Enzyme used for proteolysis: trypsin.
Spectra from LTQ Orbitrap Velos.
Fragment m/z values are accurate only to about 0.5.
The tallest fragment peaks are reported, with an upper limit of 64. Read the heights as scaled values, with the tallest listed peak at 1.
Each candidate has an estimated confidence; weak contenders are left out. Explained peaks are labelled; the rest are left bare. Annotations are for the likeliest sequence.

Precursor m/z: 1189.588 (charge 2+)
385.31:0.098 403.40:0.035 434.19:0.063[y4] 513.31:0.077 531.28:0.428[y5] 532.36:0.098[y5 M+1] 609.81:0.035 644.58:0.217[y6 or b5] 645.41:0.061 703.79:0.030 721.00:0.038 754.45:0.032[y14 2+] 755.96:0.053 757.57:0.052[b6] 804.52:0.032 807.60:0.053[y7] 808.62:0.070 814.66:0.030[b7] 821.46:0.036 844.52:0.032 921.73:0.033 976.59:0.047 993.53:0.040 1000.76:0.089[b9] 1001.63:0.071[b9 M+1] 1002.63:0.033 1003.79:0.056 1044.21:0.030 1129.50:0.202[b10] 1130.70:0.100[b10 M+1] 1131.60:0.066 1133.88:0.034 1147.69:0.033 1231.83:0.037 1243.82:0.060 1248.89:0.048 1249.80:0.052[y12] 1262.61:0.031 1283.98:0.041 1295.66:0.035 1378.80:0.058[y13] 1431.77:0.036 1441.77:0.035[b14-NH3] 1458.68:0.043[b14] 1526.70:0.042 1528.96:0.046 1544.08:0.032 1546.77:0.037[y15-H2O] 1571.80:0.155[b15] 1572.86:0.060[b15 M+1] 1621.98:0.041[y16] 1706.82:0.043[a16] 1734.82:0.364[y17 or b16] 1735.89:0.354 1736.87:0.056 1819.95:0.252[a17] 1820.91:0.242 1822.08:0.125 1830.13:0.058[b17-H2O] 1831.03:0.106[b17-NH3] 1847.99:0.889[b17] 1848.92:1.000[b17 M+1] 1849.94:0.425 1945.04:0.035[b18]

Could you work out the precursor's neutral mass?
Taking the proton mass 1.00728 off the m/z and then multiplying by 2 gives 2377.161 Da.

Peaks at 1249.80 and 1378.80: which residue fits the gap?
Peak-to-peak difference 129.00; matches glutamate (E), residue mass 129.04.

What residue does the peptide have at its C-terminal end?
The residue is lysine (K).

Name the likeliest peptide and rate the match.
IRNEMLGGEEGGNTLYIPTGEK - very strong

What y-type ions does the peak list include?
y4, y5, y7, y12, y13, y14 and y16.

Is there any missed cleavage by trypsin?
No cut occurred after R2, so the count is 1.